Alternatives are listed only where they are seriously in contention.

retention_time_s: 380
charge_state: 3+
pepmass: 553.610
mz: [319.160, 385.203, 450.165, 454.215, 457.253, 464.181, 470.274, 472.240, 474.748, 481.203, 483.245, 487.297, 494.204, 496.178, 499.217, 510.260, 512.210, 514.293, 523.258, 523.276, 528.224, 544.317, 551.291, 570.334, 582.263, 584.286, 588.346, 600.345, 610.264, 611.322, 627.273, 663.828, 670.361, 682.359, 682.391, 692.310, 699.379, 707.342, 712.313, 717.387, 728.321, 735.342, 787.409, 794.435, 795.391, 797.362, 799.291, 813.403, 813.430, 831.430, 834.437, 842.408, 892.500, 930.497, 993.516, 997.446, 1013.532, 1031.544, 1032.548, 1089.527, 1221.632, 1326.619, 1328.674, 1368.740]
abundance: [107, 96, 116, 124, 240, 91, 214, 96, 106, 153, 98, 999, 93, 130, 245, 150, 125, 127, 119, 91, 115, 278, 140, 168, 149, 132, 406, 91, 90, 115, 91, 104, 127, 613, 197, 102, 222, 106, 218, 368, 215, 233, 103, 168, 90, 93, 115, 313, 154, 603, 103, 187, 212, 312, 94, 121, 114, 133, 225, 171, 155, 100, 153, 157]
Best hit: TPNWETVNETPKSR (0.90)
Modified residues: none | Elemental formula: C71H111N21O25 | Protein match: Protein SRL3 (SRL3, P36167) | Position in protein: 5-18 | Stretches of unproven order: T1-E5, P11-R14
Marked peaks: 470.274 y4-NH3, 487.297 y4, 570.334 y5-H2O, 588.346 y5, 610.264 b5-H2O, 699.379 y6-H2O, 717.387 y6, 831.430 y7, 930.497 y8, 1013.532 y9-H2O, 1031.544 y9

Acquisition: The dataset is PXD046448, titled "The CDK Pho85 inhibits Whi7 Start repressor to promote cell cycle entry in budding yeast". The sample derives from Saccharomyces cerevisiae. Enzymatic digestion was performed using trypsin.